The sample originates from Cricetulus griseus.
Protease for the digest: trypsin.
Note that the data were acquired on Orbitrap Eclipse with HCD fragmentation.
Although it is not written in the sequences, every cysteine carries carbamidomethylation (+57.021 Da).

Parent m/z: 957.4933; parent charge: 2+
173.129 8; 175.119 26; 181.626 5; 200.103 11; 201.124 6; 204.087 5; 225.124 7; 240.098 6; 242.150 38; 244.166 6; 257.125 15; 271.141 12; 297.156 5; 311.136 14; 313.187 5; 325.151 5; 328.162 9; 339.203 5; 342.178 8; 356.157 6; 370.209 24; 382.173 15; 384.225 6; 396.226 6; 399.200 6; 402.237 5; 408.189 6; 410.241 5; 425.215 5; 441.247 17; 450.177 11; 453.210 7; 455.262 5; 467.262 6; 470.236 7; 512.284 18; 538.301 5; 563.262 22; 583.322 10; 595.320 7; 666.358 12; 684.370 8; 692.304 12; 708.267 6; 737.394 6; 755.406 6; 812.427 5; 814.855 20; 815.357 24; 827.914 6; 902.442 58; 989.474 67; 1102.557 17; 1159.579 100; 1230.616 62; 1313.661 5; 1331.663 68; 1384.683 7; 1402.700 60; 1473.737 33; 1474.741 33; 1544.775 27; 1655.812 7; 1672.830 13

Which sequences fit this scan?
IQQAAATAGLSPIELCDR
Assignment confidence: confident, 99%
Competing matches: nothing close

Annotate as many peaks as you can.
y1: 175.119
y3: 450.177
y4: 563.262
y5: 692.304
y7: 902.442
y8: 989.474
y9: 1102.557
y10: 1159.579
y11: 1230.616
y12: 1331.663
y13: 1402.700
y14: 1473.737
y15: 1544.775
y16: 1672.830
b2: 242.150
b3: 370.209
b4: 441.247
b5: 512.284
b6: 583.322
b7: 684.370
b8: 755.406
b9: 812.427
y12-18: 1313.661
y13-18: 1384.683
y16-17: 1655.812
y16-18^2: 827.914
b2-17: 225.124
b7-18: 666.358
b8-18: 737.394
int. LS-28: 173.129
int. QA: 200.103
int. LS: 201.124
int. QQ: 257.125
int. QAA: 271.141
int. QQA: 328.162
int. QAAA: 342.178
int. QQAA: 399.200
y14 13C: 1474.741

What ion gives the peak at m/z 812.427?
Peak at m/z 812.427, assigned b9: the first 9 residues (IQQAAATAG), charge 1+.

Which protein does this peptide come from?
Methionine--tRNA ligase, mitochondrial (Mars2, G3HL10), residues 92 to 109.